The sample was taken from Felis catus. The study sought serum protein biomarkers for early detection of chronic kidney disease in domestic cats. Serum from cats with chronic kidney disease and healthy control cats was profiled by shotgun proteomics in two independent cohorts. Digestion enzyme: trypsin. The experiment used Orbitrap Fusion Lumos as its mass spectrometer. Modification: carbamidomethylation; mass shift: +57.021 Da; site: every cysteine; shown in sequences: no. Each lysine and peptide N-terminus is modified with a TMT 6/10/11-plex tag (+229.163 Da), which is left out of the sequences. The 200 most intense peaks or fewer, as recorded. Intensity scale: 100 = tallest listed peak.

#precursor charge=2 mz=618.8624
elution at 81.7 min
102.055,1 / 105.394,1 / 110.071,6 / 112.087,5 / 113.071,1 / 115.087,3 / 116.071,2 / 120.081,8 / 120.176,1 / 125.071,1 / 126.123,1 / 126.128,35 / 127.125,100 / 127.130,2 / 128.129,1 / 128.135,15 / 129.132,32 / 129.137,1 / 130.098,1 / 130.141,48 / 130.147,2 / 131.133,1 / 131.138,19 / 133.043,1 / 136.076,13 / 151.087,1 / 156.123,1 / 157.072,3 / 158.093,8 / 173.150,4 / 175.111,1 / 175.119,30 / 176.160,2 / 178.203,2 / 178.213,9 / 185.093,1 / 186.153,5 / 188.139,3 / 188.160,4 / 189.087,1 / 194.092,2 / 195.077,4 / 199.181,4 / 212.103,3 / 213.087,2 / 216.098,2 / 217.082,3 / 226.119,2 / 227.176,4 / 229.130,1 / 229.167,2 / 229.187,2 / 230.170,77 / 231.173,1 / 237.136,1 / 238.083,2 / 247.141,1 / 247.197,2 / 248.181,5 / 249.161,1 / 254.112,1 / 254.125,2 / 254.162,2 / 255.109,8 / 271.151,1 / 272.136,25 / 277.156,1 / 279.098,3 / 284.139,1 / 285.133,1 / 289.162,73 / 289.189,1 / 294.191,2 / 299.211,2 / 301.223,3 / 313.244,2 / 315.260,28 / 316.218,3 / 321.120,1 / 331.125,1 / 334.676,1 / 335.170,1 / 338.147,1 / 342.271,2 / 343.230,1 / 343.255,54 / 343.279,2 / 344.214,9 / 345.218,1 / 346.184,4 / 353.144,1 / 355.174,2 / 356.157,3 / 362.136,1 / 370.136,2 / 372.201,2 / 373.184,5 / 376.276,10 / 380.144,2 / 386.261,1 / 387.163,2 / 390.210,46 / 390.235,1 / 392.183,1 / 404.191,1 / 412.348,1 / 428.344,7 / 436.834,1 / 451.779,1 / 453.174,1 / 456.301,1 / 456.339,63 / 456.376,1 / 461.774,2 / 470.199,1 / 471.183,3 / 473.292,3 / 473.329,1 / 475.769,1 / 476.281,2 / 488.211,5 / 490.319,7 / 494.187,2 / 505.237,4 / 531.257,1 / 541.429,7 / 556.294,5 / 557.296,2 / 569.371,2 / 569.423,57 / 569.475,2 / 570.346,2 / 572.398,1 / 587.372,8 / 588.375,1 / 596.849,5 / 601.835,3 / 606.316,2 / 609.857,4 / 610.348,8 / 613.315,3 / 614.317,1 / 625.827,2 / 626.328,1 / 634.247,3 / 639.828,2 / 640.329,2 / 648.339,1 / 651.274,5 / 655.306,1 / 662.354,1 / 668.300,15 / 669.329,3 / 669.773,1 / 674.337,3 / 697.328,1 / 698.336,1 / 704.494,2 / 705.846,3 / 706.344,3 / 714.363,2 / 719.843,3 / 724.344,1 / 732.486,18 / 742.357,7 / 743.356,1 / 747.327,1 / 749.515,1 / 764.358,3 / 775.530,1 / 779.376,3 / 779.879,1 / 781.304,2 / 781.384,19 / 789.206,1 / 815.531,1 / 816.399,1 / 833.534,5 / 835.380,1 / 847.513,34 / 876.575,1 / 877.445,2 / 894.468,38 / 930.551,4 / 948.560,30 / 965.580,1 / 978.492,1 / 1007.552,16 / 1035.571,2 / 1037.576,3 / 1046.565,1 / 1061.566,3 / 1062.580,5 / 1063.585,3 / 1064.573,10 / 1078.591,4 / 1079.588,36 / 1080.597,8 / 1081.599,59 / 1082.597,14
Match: none found